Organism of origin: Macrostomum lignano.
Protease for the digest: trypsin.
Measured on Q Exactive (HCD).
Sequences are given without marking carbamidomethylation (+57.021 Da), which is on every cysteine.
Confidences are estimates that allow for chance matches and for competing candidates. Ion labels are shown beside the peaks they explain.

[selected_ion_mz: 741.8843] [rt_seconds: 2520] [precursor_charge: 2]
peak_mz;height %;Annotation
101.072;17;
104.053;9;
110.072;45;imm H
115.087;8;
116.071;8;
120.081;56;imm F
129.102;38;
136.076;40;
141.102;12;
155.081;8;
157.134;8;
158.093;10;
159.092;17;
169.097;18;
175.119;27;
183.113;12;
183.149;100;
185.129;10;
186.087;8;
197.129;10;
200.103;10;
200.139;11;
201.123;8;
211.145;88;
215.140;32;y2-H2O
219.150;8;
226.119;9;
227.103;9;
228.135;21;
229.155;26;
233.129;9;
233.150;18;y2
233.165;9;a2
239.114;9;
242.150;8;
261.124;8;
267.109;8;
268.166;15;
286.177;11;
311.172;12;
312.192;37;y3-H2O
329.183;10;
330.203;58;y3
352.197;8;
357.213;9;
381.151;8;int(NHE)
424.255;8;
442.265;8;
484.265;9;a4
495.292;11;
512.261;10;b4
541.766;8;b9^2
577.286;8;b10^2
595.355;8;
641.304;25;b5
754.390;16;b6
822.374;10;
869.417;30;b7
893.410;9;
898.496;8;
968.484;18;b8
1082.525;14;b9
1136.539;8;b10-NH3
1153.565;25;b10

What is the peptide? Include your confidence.
1) LFNHELDVNAPLT: secure, 99%

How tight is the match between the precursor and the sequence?
The error is +1.8 ppm relative to the theoretical m/z of 741.8830.

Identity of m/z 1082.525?
Peak at m/z 1082.525, assigned b9: the first 9 residues (LFNHELDVN), charge 1+.

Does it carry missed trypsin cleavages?
Zero missed sites.

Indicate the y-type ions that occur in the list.
y2 and y3.